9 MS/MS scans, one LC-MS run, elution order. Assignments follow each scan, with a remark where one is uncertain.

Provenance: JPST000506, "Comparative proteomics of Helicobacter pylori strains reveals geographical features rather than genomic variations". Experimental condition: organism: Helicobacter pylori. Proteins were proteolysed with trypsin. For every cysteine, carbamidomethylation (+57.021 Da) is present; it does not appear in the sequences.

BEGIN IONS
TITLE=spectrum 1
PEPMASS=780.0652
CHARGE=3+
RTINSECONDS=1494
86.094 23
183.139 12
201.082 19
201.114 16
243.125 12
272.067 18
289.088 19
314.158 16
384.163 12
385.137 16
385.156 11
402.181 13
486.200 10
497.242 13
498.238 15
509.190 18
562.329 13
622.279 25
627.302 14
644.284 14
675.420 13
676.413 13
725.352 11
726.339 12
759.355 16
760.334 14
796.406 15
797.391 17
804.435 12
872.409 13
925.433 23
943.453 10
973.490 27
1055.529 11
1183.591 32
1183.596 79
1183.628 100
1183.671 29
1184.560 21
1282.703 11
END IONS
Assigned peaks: 86.094: Imm-L/I | 272.067: b2-NH3 | 384.163: b3-H2O | 385.156: b3-NH3 | 402.181: b3 | 498.238: b4-NH3 | 622.279: y5 | 726.339: b6-NH3 | 759.355: y6 | 796.406: b7-H2O | 797.391: b7-NH3 | 925.433: b8-H2O | 943.453: b8 | 973.490: y8 | 1183.628: y10 | 1282.703: y11
Call: QCLLEVAELVPITLHLSCDK
Probability: 90%
Modifications: only the fixed ones; Explained intensity: 44%; Bonds covered: 7 of 19

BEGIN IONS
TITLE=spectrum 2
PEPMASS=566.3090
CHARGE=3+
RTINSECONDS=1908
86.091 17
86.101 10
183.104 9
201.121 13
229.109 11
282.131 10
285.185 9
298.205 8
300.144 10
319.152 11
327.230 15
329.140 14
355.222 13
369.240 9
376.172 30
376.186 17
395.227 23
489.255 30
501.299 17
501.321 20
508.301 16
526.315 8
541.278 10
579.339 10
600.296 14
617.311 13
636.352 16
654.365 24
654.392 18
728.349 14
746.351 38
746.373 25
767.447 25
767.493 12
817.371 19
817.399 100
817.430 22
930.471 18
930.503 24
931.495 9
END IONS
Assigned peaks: 201.121: a2 | 376.186: y4 | 395.227: b4-H2O | 526.315: b5 | 579.339: b6-H2O | 600.296: y6-NH3 | 654.392: b7 | 728.349: y7-H2O | 746.373: y7 | 817.399: y8 | 930.503: y9
Call: EVALLAGLIAEQLGGDK
Probability: 90%
Modifications: none; Explained intensity: 36%; Bonds covered: 6 of 16

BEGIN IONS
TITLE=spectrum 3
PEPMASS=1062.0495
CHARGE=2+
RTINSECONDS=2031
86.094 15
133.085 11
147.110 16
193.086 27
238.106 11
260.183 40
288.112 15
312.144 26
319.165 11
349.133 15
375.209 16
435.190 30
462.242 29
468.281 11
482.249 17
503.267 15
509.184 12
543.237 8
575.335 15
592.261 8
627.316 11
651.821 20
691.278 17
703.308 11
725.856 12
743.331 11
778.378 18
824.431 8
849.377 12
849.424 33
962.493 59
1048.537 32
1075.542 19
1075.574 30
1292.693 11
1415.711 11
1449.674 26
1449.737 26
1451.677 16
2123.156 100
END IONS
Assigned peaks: 86.094: Imm-L/I | 147.110: y1 | 575.335: y5 | 778.378: b6 | 849.424: b7 | 962.493: b8 | 1048.537: y10 | 1075.574: b9 | 1449.737: b13
Call: RYDELTALLSSAEVISDIK
Probability: 90%
Modifications: none; Explained intensity: 29%; Bonds covered: 7 of 18

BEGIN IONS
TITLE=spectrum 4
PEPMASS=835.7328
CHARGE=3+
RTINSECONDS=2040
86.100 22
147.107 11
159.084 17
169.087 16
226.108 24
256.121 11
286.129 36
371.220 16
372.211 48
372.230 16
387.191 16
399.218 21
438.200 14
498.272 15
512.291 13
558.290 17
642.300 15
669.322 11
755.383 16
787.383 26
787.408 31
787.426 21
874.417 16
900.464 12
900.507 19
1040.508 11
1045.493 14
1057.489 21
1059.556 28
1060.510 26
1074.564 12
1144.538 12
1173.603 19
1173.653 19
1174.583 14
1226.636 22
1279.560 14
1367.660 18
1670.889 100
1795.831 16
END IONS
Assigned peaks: 372.230: y3 | 787.408: y6 | 900.507: y7 | 1144.538: y19-NH3²⁺ | 1226.636: y11 | 1279.560: b10
Call: SLWMFEEQIDPASALTQWPQK
Probability: 60%

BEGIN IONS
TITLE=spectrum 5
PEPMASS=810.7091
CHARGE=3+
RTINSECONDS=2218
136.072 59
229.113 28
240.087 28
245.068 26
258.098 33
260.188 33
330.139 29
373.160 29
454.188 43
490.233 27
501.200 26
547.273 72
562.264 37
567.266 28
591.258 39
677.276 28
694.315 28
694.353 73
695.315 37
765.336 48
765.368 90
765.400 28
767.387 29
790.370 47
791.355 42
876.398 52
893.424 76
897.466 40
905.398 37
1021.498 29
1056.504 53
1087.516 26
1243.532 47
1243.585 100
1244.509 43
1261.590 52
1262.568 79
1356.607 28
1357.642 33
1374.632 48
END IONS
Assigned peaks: 454.188: b4-H2O | 547.273: y5 | 562.264: int. REFE | 567.266: b5-H2O | 694.353: y6 | 765.368: y7 | 876.398: y8-NH3 | 893.424: y8 | 1056.504: y9 | 1261.590: b10 | 1357.642: b11-NH3 | 1374.632: b11
Call: EQVDIREFEDLYQAFGDDIK
Probability: 90%
Modifications: none; Explained intensity: 38%; Bonds covered: 6 of 19

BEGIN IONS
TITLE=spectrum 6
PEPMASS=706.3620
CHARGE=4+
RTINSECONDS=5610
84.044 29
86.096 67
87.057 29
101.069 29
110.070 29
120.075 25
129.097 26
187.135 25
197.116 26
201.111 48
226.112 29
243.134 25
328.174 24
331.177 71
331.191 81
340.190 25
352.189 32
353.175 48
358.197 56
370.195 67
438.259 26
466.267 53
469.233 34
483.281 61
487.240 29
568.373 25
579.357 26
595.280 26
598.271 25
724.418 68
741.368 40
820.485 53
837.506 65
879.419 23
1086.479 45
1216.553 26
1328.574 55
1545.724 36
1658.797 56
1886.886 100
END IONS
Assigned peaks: 84.044: Imm-E-H2O | 86.096: Imm-L/I | 101.069: a1 | 328.174: y6-H2O²⁺ | 331.191: y3 | 352.189: b3-H2O | 353.175: b3-NH3 | 466.267: b4-NH3 | 483.281: b4 | 579.357: b5-NH3 | 724.418: b6 | 820.485: b7-NH3 | 837.506: b7 | 879.419: y15²⁺ | 1545.724: y13 | 1658.797: y14 | 1886.886: y16
Call: QLQLIQLVEVLEDDDERLINDPSK
Probability: 90%
Modifications: none; Explained intensity: 51%; Bonds covered: 8 of 23

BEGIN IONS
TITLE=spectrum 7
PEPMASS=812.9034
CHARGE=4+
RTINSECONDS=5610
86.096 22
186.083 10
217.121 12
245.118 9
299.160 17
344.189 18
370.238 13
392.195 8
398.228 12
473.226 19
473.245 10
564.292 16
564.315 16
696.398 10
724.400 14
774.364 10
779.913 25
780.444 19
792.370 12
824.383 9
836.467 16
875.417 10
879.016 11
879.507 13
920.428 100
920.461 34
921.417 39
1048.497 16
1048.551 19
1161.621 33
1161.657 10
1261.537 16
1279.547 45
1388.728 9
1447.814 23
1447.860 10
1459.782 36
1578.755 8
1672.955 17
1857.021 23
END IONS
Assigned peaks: 86.096: Imm-L/I | 392.195: b3 | 564.315: y4 | 836.467: y15²⁺ | 920.461: y8 | 1048.551: y9 | 1161.621: y10 | 1261.537: b11-H2O | 1279.547: b11 | 1388.728: y12 | 1459.782: y13 | 1857.021: y17
Call: FPFVETAENEDLNAIVANILKPSGDFEIR
Probability: 90%
Modifications: none; Explained intensity: 36%; Bonds covered: 10 of 28

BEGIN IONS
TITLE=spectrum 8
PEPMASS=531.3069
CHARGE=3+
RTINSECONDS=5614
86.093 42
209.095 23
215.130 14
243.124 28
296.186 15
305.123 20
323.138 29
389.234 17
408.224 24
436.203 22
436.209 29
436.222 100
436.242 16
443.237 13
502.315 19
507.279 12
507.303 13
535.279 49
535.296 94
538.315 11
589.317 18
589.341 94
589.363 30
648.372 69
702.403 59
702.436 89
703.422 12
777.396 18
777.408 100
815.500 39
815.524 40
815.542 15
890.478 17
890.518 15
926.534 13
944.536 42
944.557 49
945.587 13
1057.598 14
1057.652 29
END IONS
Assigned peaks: 86.093: Imm-L/I | 389.234: y3 | 436.222: b4 | 502.315: y4 | 507.303: a5 | 535.296: b5 | 589.363: y5 | 648.372: b6 | 702.436: y6 | 777.408: b7 | 815.524: y7 | 890.518: b8 | 926.534: y8-H2O | 944.557: y8 | 1057.652: y9
Call: HANIVIEIISLLEK
Probability: 99%
Modifications: none; Explained intensity: 53%; Bonds covered: 8 of 13

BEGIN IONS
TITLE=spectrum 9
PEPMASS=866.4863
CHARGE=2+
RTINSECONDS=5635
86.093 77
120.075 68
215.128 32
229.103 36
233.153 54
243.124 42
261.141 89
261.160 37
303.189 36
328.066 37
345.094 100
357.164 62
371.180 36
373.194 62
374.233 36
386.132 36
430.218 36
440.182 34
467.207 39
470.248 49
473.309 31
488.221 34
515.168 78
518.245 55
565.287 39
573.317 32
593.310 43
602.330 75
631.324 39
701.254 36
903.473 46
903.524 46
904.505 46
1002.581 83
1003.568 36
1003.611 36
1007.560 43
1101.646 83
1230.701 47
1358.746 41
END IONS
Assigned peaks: 261.160: b2 | 473.309: y5 | 903.524: y9 | 1002.581: y10 | 1101.646: y11 | 1230.701: y12 | 1358.746: y13
Call: IFIQEVVSTLEGLVGK
Probability: 90%
Modifications: none; Explained intensity: 19%; Bonds covered: 7 of 15